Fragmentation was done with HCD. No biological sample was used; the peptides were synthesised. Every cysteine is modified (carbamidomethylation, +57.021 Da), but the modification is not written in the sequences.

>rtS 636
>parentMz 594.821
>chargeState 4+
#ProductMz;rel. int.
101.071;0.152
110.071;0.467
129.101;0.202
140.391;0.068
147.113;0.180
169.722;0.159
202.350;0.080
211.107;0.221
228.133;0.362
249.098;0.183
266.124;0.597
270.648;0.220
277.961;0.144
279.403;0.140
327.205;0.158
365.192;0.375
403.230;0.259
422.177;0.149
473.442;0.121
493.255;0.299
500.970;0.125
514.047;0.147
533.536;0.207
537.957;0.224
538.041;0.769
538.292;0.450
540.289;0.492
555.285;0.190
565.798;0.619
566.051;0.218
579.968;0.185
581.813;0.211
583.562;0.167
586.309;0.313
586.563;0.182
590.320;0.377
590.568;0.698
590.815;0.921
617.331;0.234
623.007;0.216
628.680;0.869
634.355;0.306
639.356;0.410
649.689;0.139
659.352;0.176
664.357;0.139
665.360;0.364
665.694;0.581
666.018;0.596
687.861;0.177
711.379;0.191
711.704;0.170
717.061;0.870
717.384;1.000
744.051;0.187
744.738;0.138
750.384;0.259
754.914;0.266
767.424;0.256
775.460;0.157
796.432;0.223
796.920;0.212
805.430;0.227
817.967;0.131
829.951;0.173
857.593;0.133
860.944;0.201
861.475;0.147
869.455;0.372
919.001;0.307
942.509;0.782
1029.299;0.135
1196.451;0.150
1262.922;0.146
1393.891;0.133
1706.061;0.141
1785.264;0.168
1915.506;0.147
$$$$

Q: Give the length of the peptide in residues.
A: 21 residues.

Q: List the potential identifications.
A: VQHQPQKRPPAPSGTQVHQQK [confident, 99%]

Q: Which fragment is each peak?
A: 101.071: immonium Q; 110.071: immonium H; 129.101: y(1)-H2O; 147.113: y(1); 211.107: b(2)-NH3; 228.133: b(2); 266.124: internal-QH; 270.648: y(4) 2+; 365.192: b(3); 403.230: y(3); 493.255: b(4); 538.041: y(19) 4+; 538.292: y(19) 4+ M+1; 540.289: y(4); 555.285: y(10) 2+; 579.968: b(16) 3+; 581.813: y(11)-H2O 2+; 590.320: prec-H2O 4+; 590.568: prec-NH3 4+; 590.815: y(11) 2+; 628.680: y(17) 3+; 634.355: b(11) 2+; 639.356: y(5); 687.861: y(13) 2+; 717.061: y(19) 3+; 717.384: b(13)-H2O 2+; 744.051: b(20) 3+; 750.384: y(6)-NH3; 754.914: b(14) 2+; 767.424: y(6); 796.432: b(15)-H2O 2+; 796.920: b(15)-NH3 2+; 805.430: b(15) 2+; 829.951: y(15) 2+; 860.944: b(16)-NH3 2+; 869.455: b(16) 2+; 919.001: b(17) 2+; 942.509: y(17) 2+